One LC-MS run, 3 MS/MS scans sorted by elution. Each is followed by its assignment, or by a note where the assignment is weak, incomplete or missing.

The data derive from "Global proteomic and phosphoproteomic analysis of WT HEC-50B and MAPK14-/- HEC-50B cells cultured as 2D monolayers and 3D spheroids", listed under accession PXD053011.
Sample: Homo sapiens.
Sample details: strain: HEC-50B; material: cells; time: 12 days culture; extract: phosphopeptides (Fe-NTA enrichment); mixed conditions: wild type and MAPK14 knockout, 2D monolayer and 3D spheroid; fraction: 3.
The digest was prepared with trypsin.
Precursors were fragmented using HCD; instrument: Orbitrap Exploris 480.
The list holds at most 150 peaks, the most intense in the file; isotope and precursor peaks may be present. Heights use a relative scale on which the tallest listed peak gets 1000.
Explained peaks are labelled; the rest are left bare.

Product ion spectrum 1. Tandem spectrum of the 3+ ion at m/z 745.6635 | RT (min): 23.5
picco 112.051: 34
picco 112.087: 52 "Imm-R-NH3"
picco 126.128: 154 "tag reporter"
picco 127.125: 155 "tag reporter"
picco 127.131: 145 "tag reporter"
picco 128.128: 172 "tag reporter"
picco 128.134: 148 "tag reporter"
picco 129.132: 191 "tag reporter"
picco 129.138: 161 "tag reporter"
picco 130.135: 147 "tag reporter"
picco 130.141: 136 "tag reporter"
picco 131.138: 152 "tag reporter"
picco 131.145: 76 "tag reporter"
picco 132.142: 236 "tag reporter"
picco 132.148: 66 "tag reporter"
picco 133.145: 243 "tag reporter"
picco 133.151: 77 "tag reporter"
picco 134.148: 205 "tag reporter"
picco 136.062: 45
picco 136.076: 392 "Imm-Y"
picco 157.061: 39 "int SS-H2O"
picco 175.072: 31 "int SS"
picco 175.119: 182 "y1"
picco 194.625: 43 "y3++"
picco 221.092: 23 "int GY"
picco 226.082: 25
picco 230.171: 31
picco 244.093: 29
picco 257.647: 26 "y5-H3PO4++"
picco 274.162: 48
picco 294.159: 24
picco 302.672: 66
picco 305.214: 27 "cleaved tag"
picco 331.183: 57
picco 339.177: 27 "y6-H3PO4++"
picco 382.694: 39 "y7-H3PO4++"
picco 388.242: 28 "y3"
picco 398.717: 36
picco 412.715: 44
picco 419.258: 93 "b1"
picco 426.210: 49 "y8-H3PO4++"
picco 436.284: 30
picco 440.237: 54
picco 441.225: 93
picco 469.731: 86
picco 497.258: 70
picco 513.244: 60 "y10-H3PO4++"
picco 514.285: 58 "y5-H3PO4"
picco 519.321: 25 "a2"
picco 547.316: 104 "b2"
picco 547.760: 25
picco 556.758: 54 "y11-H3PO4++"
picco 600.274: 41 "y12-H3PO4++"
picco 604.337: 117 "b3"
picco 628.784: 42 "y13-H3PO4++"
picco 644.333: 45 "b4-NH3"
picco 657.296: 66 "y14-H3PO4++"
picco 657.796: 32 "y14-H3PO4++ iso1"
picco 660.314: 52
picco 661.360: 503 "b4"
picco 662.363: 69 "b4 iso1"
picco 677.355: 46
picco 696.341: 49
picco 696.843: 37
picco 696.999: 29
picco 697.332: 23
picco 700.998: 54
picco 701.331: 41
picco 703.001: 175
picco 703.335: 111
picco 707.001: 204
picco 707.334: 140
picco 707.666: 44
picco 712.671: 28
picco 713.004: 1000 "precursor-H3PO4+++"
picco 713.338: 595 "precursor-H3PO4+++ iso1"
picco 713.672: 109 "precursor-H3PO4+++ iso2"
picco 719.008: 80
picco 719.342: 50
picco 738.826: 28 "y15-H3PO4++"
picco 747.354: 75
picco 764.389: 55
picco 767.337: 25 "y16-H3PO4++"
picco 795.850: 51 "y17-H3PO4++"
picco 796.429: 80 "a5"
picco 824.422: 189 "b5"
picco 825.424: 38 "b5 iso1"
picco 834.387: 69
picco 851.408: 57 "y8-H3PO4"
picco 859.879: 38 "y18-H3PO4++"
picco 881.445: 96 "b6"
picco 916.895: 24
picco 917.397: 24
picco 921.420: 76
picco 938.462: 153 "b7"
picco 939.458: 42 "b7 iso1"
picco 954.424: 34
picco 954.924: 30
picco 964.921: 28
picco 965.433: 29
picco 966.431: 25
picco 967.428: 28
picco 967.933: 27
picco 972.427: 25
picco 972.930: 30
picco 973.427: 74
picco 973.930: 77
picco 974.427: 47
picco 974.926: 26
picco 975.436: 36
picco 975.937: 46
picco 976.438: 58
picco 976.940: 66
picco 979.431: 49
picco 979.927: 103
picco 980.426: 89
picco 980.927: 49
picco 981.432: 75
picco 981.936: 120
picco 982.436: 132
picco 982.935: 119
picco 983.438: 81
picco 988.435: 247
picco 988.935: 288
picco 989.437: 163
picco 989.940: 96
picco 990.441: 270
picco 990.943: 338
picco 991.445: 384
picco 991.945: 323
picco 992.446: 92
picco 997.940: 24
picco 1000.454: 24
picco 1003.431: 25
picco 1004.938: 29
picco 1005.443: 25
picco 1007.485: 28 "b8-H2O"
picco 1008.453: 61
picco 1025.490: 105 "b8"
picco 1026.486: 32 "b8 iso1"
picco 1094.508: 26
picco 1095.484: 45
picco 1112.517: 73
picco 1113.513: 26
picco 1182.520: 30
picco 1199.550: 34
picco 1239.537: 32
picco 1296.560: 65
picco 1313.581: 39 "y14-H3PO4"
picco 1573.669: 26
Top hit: (+304.21)-NQGGYGGSSSSSSYGS(+79.97)GRR
Confidence in the match: confident
Other possibilities: nothing close
Modifications: a TMTpro tag on the N-terminus and phosphorylation on S16; Cleavages seen: 10 of 18

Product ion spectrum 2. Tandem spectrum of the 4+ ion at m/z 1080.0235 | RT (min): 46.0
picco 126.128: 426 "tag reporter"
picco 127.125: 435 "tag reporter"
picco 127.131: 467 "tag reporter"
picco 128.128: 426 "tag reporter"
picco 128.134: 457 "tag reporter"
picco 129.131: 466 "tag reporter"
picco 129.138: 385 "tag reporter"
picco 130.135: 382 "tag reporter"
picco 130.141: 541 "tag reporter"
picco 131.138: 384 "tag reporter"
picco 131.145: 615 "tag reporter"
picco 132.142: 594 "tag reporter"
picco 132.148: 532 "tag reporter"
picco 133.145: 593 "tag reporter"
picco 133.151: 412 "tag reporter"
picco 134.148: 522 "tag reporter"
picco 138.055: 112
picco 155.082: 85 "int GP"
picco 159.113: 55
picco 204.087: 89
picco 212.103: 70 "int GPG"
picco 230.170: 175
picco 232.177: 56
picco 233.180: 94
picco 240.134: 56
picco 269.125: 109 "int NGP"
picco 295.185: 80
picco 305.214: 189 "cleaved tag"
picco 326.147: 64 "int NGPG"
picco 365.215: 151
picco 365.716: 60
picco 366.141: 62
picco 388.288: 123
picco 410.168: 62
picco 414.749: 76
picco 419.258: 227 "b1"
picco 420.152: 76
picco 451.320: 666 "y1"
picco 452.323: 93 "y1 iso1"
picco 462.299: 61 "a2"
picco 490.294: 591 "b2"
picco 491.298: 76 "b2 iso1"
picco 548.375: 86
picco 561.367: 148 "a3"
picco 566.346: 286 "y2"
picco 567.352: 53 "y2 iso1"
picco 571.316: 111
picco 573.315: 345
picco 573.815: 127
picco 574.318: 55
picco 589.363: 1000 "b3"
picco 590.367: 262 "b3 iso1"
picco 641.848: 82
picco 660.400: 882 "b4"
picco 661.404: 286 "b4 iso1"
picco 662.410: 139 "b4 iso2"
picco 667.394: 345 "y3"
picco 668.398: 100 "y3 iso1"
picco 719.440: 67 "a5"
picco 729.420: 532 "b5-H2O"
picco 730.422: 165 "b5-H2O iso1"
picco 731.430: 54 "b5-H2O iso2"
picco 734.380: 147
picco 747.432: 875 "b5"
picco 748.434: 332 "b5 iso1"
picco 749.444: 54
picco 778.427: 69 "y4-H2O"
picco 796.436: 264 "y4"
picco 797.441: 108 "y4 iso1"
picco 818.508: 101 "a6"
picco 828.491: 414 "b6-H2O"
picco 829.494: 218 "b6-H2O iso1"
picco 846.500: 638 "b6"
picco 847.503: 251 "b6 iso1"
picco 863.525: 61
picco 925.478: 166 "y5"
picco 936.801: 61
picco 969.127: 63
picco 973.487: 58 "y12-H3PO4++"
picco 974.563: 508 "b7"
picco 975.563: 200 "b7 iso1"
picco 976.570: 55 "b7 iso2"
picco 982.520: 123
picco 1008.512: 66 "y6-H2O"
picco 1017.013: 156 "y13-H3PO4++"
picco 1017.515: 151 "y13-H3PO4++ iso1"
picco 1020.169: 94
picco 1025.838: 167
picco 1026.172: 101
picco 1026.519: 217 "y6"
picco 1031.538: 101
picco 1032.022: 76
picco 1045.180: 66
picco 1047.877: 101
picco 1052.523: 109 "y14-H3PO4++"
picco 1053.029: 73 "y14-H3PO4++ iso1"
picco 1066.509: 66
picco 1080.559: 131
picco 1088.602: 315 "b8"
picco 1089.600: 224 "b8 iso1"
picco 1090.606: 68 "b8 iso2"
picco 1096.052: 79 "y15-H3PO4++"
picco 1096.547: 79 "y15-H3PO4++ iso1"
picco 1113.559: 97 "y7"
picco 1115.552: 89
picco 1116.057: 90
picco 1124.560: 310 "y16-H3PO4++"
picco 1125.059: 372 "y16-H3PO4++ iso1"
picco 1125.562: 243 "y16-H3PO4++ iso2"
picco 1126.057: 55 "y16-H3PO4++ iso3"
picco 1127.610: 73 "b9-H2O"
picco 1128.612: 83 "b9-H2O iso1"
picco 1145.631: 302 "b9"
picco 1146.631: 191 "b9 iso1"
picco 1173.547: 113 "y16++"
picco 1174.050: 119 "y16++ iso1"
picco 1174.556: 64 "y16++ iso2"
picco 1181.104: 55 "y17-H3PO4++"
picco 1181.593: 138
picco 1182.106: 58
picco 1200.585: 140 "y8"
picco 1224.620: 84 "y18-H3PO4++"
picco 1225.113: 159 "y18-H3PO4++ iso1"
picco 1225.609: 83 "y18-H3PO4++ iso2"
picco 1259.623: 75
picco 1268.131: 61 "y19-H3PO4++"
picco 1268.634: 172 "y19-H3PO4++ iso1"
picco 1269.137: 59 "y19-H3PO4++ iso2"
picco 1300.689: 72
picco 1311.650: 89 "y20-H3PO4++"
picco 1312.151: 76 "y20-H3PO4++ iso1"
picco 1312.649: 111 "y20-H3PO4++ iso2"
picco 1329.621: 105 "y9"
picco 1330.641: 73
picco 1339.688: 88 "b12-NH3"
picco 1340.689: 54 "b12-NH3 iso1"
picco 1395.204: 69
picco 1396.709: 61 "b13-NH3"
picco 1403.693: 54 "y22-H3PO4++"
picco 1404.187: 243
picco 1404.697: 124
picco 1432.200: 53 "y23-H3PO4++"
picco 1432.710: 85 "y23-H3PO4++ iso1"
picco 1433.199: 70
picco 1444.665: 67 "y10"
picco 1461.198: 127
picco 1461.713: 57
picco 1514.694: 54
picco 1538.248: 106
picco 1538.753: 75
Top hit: (+304.21)-NAVASVQNGPGGGPSSSSIGSASK(+304.21)S(+79.97)DESSTEETDK(+304.21)
Confidence in the match: likely
Other possibilities: (+304.21)-NAVASVQNGPGGGPSSSSIGSAS(+79.97)K(+304.21)SDESSTEETDK(+304.21), unlikely
Too few site-determining ions to place the modification firmly.

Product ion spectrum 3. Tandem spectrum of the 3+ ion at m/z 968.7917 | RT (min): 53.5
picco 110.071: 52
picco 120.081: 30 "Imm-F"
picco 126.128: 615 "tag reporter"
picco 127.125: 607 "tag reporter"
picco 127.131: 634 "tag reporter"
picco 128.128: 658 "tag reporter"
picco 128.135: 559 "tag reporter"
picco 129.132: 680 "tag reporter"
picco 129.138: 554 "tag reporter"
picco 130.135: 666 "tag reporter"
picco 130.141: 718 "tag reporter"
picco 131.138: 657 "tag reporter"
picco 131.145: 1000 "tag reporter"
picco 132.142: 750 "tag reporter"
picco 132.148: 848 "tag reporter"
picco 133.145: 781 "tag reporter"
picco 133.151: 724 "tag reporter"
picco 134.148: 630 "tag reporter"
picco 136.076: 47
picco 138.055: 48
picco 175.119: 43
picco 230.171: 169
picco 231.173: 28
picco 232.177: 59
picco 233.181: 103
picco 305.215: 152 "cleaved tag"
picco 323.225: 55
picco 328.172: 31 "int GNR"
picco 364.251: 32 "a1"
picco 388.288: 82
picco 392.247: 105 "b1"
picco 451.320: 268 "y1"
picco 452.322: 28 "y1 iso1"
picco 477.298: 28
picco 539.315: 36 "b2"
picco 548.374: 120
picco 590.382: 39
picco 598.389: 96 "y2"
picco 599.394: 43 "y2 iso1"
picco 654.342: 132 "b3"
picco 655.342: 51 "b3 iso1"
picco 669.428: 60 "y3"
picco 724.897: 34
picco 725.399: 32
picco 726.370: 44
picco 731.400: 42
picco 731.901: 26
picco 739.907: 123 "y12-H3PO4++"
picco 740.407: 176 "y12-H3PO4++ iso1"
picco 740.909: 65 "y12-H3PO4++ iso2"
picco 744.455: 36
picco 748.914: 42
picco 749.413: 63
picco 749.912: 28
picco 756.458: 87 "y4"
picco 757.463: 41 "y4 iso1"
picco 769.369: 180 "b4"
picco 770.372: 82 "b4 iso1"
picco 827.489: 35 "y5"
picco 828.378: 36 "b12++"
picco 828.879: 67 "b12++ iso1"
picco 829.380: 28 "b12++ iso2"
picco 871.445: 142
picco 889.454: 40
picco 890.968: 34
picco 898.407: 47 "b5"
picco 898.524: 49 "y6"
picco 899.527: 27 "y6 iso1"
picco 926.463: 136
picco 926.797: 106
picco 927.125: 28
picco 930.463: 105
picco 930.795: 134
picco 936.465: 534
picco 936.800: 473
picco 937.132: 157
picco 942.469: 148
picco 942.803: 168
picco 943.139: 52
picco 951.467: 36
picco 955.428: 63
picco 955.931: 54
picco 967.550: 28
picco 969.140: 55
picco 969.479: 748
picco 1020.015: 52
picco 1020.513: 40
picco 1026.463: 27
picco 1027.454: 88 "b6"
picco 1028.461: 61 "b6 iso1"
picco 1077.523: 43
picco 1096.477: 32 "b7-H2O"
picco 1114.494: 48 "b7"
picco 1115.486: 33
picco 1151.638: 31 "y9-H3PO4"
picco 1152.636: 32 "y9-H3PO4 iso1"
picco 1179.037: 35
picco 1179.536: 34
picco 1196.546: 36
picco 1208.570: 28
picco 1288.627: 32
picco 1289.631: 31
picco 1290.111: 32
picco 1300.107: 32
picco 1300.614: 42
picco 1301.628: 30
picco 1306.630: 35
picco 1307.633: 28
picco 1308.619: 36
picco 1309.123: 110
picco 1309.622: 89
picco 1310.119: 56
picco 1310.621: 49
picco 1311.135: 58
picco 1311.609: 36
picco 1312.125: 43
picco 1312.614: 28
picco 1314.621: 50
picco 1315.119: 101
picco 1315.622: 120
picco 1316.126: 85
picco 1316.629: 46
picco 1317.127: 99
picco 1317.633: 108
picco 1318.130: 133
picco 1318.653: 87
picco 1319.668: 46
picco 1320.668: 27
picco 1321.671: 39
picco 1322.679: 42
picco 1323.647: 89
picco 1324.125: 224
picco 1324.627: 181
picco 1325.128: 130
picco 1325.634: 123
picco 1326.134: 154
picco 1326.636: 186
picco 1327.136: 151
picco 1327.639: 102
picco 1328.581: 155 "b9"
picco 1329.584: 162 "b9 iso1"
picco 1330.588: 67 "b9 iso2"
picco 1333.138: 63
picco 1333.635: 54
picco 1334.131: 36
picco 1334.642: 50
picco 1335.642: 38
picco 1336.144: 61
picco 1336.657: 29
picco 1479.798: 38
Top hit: (+304.21)-SFDDEESVDGNRPSS(+79.97)AASAFK(+304.21)
Confidence in the match: likely
Other possibilities: (+304.21)-SFDDEESVDGNRPS(+79.97)SAASAFK(+304.21), unlikely
Too few site-determining ions to place the modification firmly.